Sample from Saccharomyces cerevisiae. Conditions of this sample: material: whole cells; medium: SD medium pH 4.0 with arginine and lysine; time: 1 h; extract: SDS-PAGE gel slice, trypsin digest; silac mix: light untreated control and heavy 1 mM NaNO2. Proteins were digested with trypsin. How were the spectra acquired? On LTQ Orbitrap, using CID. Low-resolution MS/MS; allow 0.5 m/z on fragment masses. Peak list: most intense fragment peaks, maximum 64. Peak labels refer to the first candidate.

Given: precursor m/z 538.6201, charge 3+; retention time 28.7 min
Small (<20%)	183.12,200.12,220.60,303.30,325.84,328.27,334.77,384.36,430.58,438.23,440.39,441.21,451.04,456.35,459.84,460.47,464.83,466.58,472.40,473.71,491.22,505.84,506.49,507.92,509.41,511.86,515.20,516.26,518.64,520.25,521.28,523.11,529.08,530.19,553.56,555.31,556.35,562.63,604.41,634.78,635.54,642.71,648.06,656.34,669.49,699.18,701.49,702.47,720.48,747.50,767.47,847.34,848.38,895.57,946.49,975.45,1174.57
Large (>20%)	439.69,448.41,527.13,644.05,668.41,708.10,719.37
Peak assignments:
183.12: b2-NH3+
200.12: b2+
303.30: y2+
328.27: b3+
334.77: y5++
384.36: y6++
439.69: y7-H2O++ or y7-NH3++
440.39: y3+
441.21: y3+ 13C
448.41: y7++
464.83: b8-H2O++
472.40: y11+++
473.71: b8++
491.22: b4+
505.84: y8++
521.28: b9-H2O++
555.31: y4+
556.35: y4+ 13C
562.63: y9++
604.41: b5+
644.05: y10++
656.34: b11++
668.41: y5+
669.49: y5+ 13C
699.18: y11-H2O++
701.49: b6-H2O+
708.10: y11++
719.37: b6+
767.47: y6+
847.34: b7+
848.38: b7+ 13C
895.57: y7+
946.49: b8+
1174.57: b10+
Proposed sequence: AQKYLDQVLDHQR
Probability: 99%
PTMs: none
Molecular formula: C70H112N22O22
Calculated mass: 1612.8322 Da
Precursor mass error: +3.9 ppm
Matched intensity: 75%
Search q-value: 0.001
Protein: Large ribosomal subunit protein uL22B (RPL17B, P46990)
Position in protein: 44-56
Organism: Saccharomyces cerevisiae
Measured neutral mass: 1612.838 Da
Order not shown by the fragments: A1-Q2, Q12-R13